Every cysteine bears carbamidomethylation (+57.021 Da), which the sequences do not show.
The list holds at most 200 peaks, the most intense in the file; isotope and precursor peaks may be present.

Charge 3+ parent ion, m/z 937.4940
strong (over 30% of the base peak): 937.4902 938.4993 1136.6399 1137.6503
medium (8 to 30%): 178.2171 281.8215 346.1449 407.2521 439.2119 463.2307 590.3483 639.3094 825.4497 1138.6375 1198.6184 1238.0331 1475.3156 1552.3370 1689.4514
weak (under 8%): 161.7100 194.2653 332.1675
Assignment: EPHVQPVAGTNFFHIPLTPASAPQVR
Confidence: about even
Precursor neutral mass: 2809.460 Da
Annotation: 1136.6399 y11, 937.4902 p+++, 1137.6503 y11 isotope, 825.4497 y8, 463.2307 b4, 346.1449 b3-H2O, 639.3094 b12++

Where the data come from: Source organism: Homo sapiens. Sample details: material: retinal pigment epithelium, organelle-enriched fraction; clinical group: early AMD (Minnesota Grading System stage 2). Digestion enzyme: trypsin. Run on Orbitrap Fusion Lumos.